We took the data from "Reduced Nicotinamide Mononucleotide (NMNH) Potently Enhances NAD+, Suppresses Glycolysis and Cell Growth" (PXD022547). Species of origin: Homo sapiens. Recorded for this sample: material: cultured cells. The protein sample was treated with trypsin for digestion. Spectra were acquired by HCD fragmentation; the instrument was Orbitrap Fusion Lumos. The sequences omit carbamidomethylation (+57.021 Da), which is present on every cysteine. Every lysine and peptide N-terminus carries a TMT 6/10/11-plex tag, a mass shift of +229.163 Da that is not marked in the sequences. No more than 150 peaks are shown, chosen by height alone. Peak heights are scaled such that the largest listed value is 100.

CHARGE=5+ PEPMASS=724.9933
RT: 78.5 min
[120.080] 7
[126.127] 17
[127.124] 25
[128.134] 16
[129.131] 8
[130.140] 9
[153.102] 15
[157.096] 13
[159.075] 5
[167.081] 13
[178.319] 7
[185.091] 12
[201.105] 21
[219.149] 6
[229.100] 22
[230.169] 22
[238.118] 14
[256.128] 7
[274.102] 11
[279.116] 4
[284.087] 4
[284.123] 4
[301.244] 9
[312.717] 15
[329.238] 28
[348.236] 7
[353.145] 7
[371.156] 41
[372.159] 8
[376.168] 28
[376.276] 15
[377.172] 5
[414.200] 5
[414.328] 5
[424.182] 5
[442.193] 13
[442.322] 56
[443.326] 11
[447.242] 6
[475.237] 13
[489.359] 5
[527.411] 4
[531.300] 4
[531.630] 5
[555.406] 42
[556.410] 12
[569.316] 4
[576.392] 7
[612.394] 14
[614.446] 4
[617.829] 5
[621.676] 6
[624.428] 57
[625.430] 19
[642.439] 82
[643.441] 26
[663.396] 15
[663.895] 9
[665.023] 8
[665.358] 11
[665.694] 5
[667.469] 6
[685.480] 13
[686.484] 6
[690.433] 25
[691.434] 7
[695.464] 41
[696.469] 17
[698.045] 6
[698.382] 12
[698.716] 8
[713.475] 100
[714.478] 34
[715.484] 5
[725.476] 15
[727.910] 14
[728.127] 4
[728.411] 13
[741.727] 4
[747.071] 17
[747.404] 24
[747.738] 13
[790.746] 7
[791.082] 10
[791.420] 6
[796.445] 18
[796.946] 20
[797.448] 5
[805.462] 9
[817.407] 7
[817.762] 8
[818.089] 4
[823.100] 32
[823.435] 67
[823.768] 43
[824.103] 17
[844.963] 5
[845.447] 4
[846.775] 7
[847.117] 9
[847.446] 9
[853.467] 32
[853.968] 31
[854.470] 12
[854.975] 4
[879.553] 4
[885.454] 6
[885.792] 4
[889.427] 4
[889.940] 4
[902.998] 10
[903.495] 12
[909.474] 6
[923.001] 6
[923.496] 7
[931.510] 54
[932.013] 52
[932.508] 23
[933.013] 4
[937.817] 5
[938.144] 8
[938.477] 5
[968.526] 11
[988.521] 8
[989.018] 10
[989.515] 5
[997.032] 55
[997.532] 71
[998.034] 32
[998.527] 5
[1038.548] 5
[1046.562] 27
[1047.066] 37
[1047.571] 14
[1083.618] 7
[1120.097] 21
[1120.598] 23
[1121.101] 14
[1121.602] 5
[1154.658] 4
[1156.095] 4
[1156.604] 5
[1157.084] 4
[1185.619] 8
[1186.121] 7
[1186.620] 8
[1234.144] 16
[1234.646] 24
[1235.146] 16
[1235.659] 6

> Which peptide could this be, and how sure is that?
VIISAPSADAPMFVMGVNHEKYDNSLK
Match confidence: very strong

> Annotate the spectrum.
y(1) at 376.276; y(2) at 489.359; y(3) at 576.392; y(4) at 690.433; y(5) at 805.462; y(6) at 968.526; y(7)++ at 663.396; y(8)++ at 727.910; y(9)++ at 796.445; y(9)+++ at 531.300; y(10)++ at 853.467; y(10)+++ at 569.316; y(11)++ at 902.998; y(12)++ at 931.510; y(13)++ at 997.032; y(13)+++ at 665.023; y(14)++ at 1046.562; y(14)+++ at 698.045; y(15)++ at 1120.097; y(15)+++ at 747.071; y(16)++ at 1185.619; y(16)+++ at 790.746; y(17)++ at 1234.144; y(17)+++ at 823.100; y(18)+++ at 846.775; y(21)+++ at 937.817; b(1) at 329.238; b(2) at 442.322; b(3) at 555.406; b(4) at 642.439; b(5) at 713.475; b(9) at 1083.618; b(10) at 1154.658; y(10)-NH3++ at 844.963; y(12)-NH3++ at 923.001; y(13)-NH3++ at 988.521; b(4)-H2O at 624.428; b(5)-H2O at 695.464; b(7)-H2O at 879.553; a(1) at 301.244; a(2) at 414.328; a(3) at 527.411; a(4) at 614.446; a(5) at 685.480; internal GV at 157.096; internal SA at 159.075; internal PS-H2O at 167.081; internal PS at 185.091; internal PM-CO at 201.105; internal PM at 229.100; internal SAP-H2O at 238.118; internal SAP at 256.128; internal SAD at 274.102; internal MF at 279.116; internal DAP at 284.123; internal PSAD at 371.156; internal PMF at 376.168; internal PSADA at 442.193; internal PMFV at 475.237; imm(F) at 120.080; intact tag at 230.169; reporter ion at 126.127; reporter ion at 127.124; reporter ion at 128.134; reporter ion at 129.131; reporter ion at 130.140; internal PSAD M+1 at 372.159; internal PMF M+1 at 377.172; b(2) M+1 at 443.326; y(9)+++ M+1 at 531.630; b(3) M+1 at 556.410; b(4)-H2O M+1 at 625.430; b(4) M+1 at 643.441; y(7)++ M+1 at 663.895; y(13)+++ M+1 at 665.358; y(13)+++ M+2 at 665.694; a(5) M+1 at 686.484; y(4) M+1 at 691.434; b(5)-H2O M+1 at 696.469; y(14)+++ M+1 at 698.382; y(14)+++ M+2 at 698.716; b(5) M+1 at 714.478; b(5) M+2 at 715.484; y(8)++ M+1 at 728.411; y(15)+++ M+1 at 747.404; y(15)+++ M+2 at 747.738; y(16)+++ M+1 at 791.082; y(16)+++ M+2 at 791.420; y(9)++ M+1 at 796.946; y(9)++ M+2 at 797.448; y(17)+++ M+1 at 823.435; y(17)+++ M+2 at 823.768; y(17)+++ M+3 at 824.103; y(18)+++ M+1 at 847.117; y(18)+++ M+2 at 847.446; y(10)++ M+1 at 853.968; y(10)++ M+2 at 854.470; y(10)++ M+3 at 854.975; y(11)++ M+1 at 903.495; y(12)-NH3++ M+1 at 923.496; y(12)++ M+1 at 932.013; y(12)++ M+2 at 932.508; y(12)++ M+3 at 933.013; y(21)+++ M+1 at 938.144; y(21)+++ M+2 at 938.477; y(13)-NH3++ M+1 at 989.018; y(13)-NH3++ M+2 at 989.515; y(13)++ M+1 at 997.532; y(13)++ M+2 at 998.034; y(14)++ M+1 at 1047.066; y(14)++ M+2 at 1047.571; y(15)++ M+1 at 1120.598; y(15)++ M+2 at 1121.101; y(15)++ M+3 at 1121.602; y(16)++ M+1 at 1186.121; y(16)++ M+2 at 1186.620; y(17)++ M+1 at 1234.646; y(17)++ M+2 at 1235.146; y(17)++ M+3 at 1235.659

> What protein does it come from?
Glyceraldehyde-3-phosphate dehydrogenase (GAPDH, P04406), residues 119 to 145.

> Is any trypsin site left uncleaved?
1 missed: after K21.

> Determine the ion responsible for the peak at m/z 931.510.
m/z 931.510 represents y(12)++, namely the last 12 residues (GVNHEKYDNSLK), charge 2+.

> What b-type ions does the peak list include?
b1, b2, b3, b4, b5, b9 and b10.